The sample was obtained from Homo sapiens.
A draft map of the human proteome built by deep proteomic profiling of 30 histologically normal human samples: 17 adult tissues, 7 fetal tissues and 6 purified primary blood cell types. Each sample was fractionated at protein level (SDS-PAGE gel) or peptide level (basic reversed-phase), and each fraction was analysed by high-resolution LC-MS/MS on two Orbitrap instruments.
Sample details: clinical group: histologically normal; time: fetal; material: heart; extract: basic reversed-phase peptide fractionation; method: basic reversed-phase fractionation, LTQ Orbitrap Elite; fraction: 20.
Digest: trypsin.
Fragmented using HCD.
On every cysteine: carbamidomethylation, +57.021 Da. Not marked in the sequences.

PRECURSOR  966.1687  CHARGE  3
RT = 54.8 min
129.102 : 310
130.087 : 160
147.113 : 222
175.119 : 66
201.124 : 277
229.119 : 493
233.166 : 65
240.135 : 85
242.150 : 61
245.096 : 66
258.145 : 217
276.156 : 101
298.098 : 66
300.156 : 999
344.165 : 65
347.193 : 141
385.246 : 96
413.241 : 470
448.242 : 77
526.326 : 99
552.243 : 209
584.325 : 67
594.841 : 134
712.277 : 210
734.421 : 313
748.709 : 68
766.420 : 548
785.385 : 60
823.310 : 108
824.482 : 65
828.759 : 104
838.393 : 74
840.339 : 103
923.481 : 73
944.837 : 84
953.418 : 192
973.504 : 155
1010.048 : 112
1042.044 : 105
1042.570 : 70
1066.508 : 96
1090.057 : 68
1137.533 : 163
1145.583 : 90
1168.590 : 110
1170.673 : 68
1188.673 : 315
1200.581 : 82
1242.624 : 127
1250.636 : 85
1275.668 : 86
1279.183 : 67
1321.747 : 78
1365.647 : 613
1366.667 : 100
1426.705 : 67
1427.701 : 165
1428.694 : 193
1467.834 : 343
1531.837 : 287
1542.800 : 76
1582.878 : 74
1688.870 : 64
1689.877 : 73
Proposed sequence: DLAILQCHGELDPM[+15.9949]VPVRFGALTAEK
Confidence: 99%
Competing matches: none close
Mods: oxidation on M14; Elemental formula: C127H206N34O39S2; Calculated mass: 2895.4623 Da; Share of listed intensity explained: 70%; Backbone bonds with an ion: 14 of 25; From protein: Acyl-protein thioesterase 2 (LYPLA2, O95372); Measured neutral mass: 2895.484 Da; Stretches of unproven order: D1-L2, Q6-C7, G9-E10, L11-D12, P13-V15, P16-A21
Labelled peaks:
- 147.113: y1
- 276.156: y2
- 347.193: y3
- 448.242: y4
- 1188.673: y11
- 594.841: y11^2
- 1531.837: y14
- 766.420: y14^2
- 973.504: y18^2
- 1042.044: y19^2
- 1242.624: y22^2
- 229.119: b2
- 300.156: b3
- 413.241: b4
- 526.326: b5
- 1137.533: b10
- 1365.647: b12
- 1168.590: b21^2
- 129.102: y1-H2O
- 130.087: y1-NH3
- 258.145: y2-H2O
- 1170.673: y11-H2O
- 1467.834: y14-CH4SO
- 734.421: y14-CH4SO^2
- 201.124: a2
- 385.246: a4
- 944.837: precursor-CH4SO^3
- 242.150: internal LQ
- 245.096: internal PM[+15.9949]
- 298.098: internal CH
- 344.165: internal PM[+15.9949]V